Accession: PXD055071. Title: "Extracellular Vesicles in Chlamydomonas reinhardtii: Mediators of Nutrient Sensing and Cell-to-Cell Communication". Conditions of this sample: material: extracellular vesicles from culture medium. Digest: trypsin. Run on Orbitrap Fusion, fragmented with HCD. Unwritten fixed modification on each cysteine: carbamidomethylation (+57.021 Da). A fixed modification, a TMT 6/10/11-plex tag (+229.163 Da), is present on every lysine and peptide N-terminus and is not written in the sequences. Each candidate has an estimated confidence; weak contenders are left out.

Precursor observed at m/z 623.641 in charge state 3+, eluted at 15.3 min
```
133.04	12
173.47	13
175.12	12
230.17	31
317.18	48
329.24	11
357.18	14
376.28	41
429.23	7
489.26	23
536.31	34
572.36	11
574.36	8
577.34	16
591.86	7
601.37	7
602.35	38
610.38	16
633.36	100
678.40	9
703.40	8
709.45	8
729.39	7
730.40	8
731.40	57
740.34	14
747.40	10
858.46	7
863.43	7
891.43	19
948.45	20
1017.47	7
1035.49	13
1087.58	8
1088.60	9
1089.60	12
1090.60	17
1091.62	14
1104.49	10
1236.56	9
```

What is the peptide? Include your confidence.
VCIECGSSNPCK
Probability: 99%

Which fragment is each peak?
133.04 = Imm-C(cam) | 230.17 = whole tag | 317.18 = y3 2+ | 329.24 = b1 | 376.28 = y1 | 489.26 = b2 | 536.31 = y2 | 574.36 = a3 | 602.35 = b3 | 633.36 = y3 | 731.40 = b4 | 747.40 = y4 | 863.43 = a5 | 891.43 = b5 | 948.45 = b6 | 1017.47 = b7-H2O | 1035.49 = b7 | 1104.49 = b8-H2O | 1236.56 = b9

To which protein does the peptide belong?
Uncharacterized protein (CHLRE_13g575701v5, A8HT55), residues 2 to 13.

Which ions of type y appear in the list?
y1, y2, y3 and y4.

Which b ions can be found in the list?
b1, b2, b3, b4, b5, b6, b7 and b9.

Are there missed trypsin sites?
None were missed.